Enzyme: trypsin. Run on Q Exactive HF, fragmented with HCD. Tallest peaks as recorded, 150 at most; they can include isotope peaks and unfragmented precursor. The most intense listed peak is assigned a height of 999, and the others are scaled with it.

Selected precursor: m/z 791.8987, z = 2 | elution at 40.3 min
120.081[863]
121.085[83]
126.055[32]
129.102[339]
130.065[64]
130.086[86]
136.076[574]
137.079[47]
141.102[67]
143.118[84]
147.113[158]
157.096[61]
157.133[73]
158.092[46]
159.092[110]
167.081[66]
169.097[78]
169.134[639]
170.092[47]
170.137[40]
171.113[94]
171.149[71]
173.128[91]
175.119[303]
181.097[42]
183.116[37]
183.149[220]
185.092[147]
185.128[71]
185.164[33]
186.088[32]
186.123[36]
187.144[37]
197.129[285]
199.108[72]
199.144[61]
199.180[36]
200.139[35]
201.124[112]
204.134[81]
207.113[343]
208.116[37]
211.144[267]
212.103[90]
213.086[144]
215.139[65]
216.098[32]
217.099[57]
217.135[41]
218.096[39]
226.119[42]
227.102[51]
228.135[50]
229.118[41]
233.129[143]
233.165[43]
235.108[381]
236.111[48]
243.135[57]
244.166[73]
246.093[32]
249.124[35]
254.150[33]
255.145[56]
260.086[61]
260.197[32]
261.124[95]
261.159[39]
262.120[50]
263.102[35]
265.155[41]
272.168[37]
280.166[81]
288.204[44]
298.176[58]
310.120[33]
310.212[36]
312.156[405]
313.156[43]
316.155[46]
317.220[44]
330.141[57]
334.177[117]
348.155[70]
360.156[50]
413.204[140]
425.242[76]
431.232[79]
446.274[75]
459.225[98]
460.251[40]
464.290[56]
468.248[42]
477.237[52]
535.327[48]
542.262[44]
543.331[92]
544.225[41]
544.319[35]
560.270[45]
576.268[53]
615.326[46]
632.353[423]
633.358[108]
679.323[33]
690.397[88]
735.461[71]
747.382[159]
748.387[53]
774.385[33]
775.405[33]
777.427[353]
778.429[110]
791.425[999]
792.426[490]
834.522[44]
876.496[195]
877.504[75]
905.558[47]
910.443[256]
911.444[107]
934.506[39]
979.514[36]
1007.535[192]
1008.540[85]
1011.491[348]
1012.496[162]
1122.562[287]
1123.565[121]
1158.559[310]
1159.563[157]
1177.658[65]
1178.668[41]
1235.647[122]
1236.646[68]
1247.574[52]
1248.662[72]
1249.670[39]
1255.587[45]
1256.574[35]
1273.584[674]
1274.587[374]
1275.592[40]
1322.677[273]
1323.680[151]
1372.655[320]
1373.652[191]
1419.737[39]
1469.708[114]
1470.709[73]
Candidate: YPSLDMVSFGPTLR, almost certain
PTMs: none
Formula: C72H111N17O21S
Matched intensity: 28%
Cleavages seen: 11 of 13
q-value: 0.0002
Order not shown by the fragments: G10-T12
Annotated peaks: 120.081 imm(F), 121.085 imm(F)+i, 136.076 imm(Y), 137.079 imm(Y)+i, 158.092 y1-NH3, 175.119 y1, 233.129 a2, 261.124 b2, 280.166 internal-PSL-H2O, 288.204 y2, 298.176 internal-PSL, 330.141 b3-H2O, 334.177 internal-VSF, 348.155 b3, 413.204 internal-PSLD, 459.225 internal-LDMV, 543.331 y5, 576.268 b5, 690.397 y6, 777.427 y7, 778.429 y7+i, 876.496 y8, 877.504 y8+i, 1007.535 y9, 1008.540 y9+i, 1122.562 y10, 1123.565 y10+i, 1235.647 y11, 1236.646 y11+i, 1322.677 y12, 1323.680 y12+i, 1419.737 y13